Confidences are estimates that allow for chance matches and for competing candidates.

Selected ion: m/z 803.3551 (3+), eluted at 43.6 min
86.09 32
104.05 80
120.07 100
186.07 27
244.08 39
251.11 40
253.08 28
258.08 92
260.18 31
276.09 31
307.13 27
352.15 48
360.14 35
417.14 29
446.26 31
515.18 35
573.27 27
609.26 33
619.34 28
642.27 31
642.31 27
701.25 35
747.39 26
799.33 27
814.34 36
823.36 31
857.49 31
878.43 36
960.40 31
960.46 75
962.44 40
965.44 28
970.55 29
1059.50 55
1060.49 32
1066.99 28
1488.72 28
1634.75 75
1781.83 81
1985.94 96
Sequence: GSMFGFFFNENAVHDFDDALK
Estimated confidence: highly likely, 90%
Theoretical neutral mass: 2407.0579 Da
Bonds covered: 7 of 20
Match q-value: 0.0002
Source protein: Glutamate-1-semialdehyde 2,1-aminomutase (hemL, P56115)
Neutral mass: 2407.043 Da
Assignments: 446.26 (y4), 609.26 (b6-H2O), 960.46 (y8), 1059.50 (y9), 1066.99 (y18²⁺), 1634.75 (y14), 1781.83 (y15), 1985.94 (y17)

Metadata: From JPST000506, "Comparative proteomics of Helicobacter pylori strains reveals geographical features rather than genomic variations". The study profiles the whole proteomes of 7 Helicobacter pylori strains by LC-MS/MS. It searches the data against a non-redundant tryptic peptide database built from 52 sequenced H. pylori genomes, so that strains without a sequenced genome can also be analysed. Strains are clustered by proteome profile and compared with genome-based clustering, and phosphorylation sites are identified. Conditions of this sample: organism: Helicobacter pylori. Proteolysis: trypsin.